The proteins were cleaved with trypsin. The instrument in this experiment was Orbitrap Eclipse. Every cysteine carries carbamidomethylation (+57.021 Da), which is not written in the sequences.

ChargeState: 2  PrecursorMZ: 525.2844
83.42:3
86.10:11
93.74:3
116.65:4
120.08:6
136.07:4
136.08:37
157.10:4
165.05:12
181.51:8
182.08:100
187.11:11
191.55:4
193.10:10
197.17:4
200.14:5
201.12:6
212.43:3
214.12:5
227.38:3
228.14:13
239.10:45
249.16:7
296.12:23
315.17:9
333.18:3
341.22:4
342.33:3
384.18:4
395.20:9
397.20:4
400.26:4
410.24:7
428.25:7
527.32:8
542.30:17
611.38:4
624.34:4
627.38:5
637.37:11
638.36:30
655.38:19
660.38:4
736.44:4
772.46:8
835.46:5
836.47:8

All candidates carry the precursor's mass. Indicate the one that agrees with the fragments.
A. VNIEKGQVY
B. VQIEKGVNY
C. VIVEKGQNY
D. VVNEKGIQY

B; VQIEKGVNY.

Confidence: 95%
Fragment annotation:
ion	m/z
y1+	182.08
y2+	296.12
y3+	395.20
b2+	228.14
b3+	341.22
b6+	655.38
b6-H2O+	637.37
b6-NH3+	638.36
b7-H2O+	736.44
a2+	200.14
a6+	627.38
internal-GV	157.10
internal-VN	214.12
internal-EKG	315.17
internal-IEKG	428.25
immonium L/I	86.10
immonium Y	136.08